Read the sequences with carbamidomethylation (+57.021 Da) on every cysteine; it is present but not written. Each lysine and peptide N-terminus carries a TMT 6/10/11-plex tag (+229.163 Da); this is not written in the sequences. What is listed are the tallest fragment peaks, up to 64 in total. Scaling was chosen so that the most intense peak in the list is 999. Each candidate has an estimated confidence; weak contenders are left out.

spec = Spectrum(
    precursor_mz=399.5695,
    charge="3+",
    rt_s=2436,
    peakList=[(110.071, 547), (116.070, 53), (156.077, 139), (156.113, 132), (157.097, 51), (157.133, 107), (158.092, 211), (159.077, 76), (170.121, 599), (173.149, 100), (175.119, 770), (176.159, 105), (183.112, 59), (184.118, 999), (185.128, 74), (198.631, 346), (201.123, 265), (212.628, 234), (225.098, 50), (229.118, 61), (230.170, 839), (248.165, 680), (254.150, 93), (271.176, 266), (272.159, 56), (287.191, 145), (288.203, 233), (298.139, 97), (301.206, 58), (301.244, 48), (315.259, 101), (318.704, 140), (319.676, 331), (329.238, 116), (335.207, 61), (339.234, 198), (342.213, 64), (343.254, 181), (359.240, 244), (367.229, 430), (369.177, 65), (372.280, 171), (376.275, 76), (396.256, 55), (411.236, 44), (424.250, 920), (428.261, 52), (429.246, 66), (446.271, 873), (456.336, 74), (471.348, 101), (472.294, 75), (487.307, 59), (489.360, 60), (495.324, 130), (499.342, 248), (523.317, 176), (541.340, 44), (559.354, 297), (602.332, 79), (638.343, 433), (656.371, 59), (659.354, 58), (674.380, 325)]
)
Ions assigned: 175.119: y1; 288.203: y2; 359.240: y3; 446.271: y4; 559.354: y5; 674.380: y6; 367.229: b1; 184.118: b1++; 424.250: b2; 212.628: b2++; 523.317: b3; 638.343: b4; 319.676: b4++; 158.092: y1-NH3; 271.176: y2-NH3; 342.213: y3-NH3; 428.261: y4-H2O; 429.246: y4-NH3; 541.340: y5-H2O; 656.371: y6-H2O; 339.234: a1; 396.256: a2; 495.324: a3; 157.097: int GV; 157.133: int AL-CO; 159.077: int SA; 183.112: int LS-H2O; 185.128: int AL; 201.123: int LS; 229.118: int DL; 254.150: int LSA-H2O; 272.159: int LSA; 110.071: imm(H); 230.170: whole tag
Best candidate: HGVDLSALR [99%]
PTMs: only the fixed ones; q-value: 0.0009; Specificity: one end was not made by the enzyme; Residues the ladder does not order: none

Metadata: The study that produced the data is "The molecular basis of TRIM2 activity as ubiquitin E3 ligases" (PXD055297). The study's record names Homo sapiens and Mus musculus. Digestion protease: trypsin. Ions fragmented via HCD.